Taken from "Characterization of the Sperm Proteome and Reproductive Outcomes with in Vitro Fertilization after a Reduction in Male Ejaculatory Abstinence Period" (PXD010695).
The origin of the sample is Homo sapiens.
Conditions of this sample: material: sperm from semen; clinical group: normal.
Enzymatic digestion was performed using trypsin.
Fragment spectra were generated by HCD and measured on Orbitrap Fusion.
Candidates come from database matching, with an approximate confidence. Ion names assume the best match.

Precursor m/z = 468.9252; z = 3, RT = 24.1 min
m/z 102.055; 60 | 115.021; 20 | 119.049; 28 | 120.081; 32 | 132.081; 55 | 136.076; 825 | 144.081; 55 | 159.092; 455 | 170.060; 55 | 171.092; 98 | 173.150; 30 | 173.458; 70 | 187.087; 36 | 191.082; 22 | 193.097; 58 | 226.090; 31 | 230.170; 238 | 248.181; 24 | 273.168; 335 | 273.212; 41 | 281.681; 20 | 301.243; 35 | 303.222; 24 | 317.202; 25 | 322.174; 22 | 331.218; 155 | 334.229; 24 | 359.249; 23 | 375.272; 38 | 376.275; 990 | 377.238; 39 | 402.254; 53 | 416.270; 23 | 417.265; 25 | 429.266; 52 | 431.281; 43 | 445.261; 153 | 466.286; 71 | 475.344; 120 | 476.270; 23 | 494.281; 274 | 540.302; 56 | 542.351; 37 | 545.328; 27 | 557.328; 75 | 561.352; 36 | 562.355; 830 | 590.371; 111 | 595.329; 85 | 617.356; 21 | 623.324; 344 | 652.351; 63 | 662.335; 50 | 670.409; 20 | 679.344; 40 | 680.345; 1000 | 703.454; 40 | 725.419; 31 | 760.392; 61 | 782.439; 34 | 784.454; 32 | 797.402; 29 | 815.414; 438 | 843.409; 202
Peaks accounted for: [(376.275, "y1 +K[+229.1629]"), (562.355, "y2 +W"), (281.681, "y2++"), (725.419, "y3 +Y"), (782.439, "y4 +G"), (331.218, "b1 +[+229.1629]-T"), (494.281, "b2 +Y"), (623.324, "b3 +E"), (680.345, "b4 +G"), (843.409, "b5 +Y"), (359.249, "y1-NH3"), (545.328, "y2-NH3"), (273.168, "y2-NH3++"), (476.270, "b2-H2O"), (662.335, "b4-H2O"), (303.222, "a1"), (466.286, "a2"), (595.329, "a3"), (652.351, "a4"), (815.414, "a5"), (102.055, "immonium E"), (136.076, "immonium Y"), (159.092, "immonium W"), (230.170, "tag ion")]
Likeliest peptide: [+229.1629]-TYEGYWK[+229.1629] - near certain, 99%
PTMs: a TMT 6/10/11-plex tag on the N-terminus and a TMT 6/10/11-plex tag on K7
Theoretical neutral mass: 1403.7491 Da
Mass error: +3.3 ppm
Backbone bonds with an ion: 6 of 6
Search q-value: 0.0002
Protein: Binder of sperm protein homolog 1 (BSPH1, Q075Z2)
Protein positions: 74-80
Protein's organism: Homo sapiens
Stretches of unproven order: none